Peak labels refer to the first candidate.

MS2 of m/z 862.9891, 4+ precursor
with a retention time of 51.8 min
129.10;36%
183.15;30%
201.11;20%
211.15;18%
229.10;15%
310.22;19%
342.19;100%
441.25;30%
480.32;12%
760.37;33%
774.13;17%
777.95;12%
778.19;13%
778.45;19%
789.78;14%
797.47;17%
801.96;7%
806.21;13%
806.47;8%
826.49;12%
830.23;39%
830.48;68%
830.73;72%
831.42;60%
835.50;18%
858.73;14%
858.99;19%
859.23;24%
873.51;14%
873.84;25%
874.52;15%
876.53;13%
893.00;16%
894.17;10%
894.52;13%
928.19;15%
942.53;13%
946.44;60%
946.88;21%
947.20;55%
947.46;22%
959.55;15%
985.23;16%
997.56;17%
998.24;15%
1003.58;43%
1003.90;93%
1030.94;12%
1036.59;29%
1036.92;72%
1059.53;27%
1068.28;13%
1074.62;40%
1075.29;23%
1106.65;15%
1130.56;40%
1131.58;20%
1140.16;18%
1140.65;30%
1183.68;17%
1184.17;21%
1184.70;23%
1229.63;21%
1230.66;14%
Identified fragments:
  760.37 y6
  831.42 y7
  946.44 y8
  1059.53 y9
  1130.56 y10
  1229.63 y11
  893.00 y16^2
  942.53 y17^2
  1140.16 y21^2
  1183.68 y22^2
  894.17 y24^3
  946.88 y26^3
  1003.58 y28^3
  1036.59 y29^3
  1106.65 y31^3
  830.23 y31^4
  229.10 b2
  342.19 b3
  441.25 b4
  797.47 b23^3
  873.51 b25^3
  1068.28 b30^3
  997.56 y18-H2O^2
  201.11 a2
  858.73 p-NH3^4
  310.22 int(PIV)
  480.32 int(PIVGL)
  830.48 y31^4 iso1
  830.73 y31^4 iso2
  858.99 p-NH3^4 iso1
  859.23 p-NH3^4 iso2
  873.84 b25^3 iso1
  1036.92 y29^3 iso1
  1140.65 y21^2 iso1
Sequence: MPIVGLGTWKSPLGKVKEAVKVAIDAGYRHID, 99%
Calculated monoisotopic mass: 3447.9065 Da | Mass error: +6.0 ppm | Bond coverage: 17 of 31 | Protein: Aldo-keto reductase family 1 member B10 (AKR1B10, O60218) | Protein's organism: Homo sapiens | Order not shown by the fragments: G5-L6, G7-T8, W9-K10, P12-K15, K17-K21, G27-H30, I31-D32

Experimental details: The sample derives from Homo sapiens. Ion dissociation was performed by HCD.